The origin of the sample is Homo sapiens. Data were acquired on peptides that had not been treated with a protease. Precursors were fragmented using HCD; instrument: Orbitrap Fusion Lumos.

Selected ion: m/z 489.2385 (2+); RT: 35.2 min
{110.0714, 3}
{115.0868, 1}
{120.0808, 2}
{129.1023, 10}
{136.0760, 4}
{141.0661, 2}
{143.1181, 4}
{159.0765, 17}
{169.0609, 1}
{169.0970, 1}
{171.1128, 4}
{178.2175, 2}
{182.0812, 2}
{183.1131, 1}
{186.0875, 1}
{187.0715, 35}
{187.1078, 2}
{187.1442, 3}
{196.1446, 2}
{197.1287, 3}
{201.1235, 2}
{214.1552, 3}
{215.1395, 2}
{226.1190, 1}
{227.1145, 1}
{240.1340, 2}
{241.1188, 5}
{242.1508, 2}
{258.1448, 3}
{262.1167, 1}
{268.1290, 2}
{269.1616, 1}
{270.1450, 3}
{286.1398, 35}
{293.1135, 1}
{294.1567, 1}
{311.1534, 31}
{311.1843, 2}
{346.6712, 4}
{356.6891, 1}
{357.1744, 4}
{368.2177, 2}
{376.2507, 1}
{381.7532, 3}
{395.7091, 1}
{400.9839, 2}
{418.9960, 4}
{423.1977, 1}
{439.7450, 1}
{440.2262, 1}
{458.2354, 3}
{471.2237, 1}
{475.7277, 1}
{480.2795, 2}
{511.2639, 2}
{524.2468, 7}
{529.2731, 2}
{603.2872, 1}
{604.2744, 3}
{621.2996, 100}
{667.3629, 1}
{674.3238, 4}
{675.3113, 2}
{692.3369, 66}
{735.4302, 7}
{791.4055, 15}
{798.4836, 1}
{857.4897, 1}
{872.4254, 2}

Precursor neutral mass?
976.462 Da, i.e. (m/z − 1.00728) × 2.

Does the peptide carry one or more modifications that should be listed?
No modification to report.

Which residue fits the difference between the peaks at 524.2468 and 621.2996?
gap=97.0528; residue=proline (P); residue mass=97.0528

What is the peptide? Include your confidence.
DAVAPGREY, probability 99%

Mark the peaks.
621.2996 = y5 | 692.3369 = y6 | 286.1398 = b3 | 187.0715 = b2 | 311.1534 = y5++ | 159.0765 = a2 | 791.4055 = y7 | 524.2468 = y4 | 346.6712 = y6++ | 674.3238 = y6-H2O | 143.1181 = int. AV-CO | 136.0760 = Imm-Y | 357.1744 = b4 | 171.1128 = int. AV | 258.1448 = a3 | 604.2744 = y5-NH3 | 268.1290 = b3-H2O | 675.3113 = y6-NH3 | 182.0812 = y1 | 242.1508 = int. AVA | 311.1843 = int. PGR | 226.1190 = int. APG | 169.0609 = b2-H2O | 440.2262 = int. PGRE | 603.2872 = y5-H2O | 293.1135 = y2-H2O | 169.0970 = int. AP

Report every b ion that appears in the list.
b2, b3 and b4.

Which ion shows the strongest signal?
The peak at m/z 621.2996 is assigned to y5, which represents the last 5 residues (PGREY), charge 1+.

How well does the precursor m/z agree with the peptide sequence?
Theory gives m/z 489.2380; the error is then +1.1 ppm.